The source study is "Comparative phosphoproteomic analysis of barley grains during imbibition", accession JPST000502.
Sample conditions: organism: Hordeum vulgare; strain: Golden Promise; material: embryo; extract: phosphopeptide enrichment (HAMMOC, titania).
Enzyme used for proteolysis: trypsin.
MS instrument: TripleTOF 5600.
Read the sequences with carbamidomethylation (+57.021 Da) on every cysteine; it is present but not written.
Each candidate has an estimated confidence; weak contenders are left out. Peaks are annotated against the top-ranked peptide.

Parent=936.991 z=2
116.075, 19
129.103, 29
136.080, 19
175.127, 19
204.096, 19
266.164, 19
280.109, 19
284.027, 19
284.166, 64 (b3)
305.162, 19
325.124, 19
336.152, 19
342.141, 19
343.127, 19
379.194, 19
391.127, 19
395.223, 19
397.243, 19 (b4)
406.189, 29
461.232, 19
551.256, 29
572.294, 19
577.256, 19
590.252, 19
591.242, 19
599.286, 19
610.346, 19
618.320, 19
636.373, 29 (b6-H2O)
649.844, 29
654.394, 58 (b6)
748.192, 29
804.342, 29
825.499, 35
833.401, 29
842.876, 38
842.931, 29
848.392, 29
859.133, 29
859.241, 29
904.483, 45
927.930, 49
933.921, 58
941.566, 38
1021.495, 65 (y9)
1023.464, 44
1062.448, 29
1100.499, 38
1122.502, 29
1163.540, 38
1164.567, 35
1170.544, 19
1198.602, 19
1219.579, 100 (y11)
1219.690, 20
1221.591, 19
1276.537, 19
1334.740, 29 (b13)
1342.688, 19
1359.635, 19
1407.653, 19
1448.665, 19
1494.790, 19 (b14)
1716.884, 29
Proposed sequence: (ac)-AAVLTRPTPGTVQCFGR (0.90)
Modified residues: acetylation on the N-terminus | Molecular formula: C81H133N25O24S | Bonds covered: 6 of 16